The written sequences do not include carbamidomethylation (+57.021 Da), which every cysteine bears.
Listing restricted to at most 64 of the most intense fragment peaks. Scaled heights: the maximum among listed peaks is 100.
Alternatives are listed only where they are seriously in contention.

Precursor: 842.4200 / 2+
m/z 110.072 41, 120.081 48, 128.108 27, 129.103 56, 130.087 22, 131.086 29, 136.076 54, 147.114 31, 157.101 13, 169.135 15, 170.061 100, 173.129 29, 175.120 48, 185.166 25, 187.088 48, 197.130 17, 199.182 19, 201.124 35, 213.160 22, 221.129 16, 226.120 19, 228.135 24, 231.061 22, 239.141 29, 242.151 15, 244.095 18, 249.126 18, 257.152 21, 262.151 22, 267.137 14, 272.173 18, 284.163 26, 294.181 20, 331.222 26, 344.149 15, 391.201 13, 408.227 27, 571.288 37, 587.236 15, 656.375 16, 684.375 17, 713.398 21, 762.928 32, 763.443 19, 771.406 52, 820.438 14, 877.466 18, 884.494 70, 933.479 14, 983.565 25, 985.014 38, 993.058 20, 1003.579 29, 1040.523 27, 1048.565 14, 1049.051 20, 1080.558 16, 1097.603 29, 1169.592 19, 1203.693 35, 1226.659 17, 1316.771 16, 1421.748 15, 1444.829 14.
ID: DDLNENVLSLYNFK - confident
Formula: C75H114N18O26 | Calculated monoisotopic mass: 1682.8152 Da | Precursor mass error: +6.1 ppm | Intensity explained: 34% | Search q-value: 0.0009 | Stretches of unproven order: none
Fragment matches: {"y1+": 147.114, "y2+": 294.181, "y3+": 408.227, "y4+": 571.288, "y5+": 684.375, "y6+": 771.406, "y7+": 884.494, "y8+": 983.565, "y9+": 1097.603, "y10+": 1226.659, "b2+": 231.061, "b3+": 344.149, "b5+": 587.236, "y1-H2O+": 129.103, "y1-NH3+": 130.087, "y3-NH3+": 391.201, "y9-NH3+": 1080.558, "F immonium": 120.081, "Y immonium": 136.076}

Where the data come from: Sample source (organism): Homo sapiens. The sample: material: integrin adhesion complexes from keratinocytes; time: 72 h culture; extract: DTBP-crosslinked integrin adhesion complex isolation, in-gel trypsin digestion. Digestion was done with trypsin. Instrument: Q Exactive HF.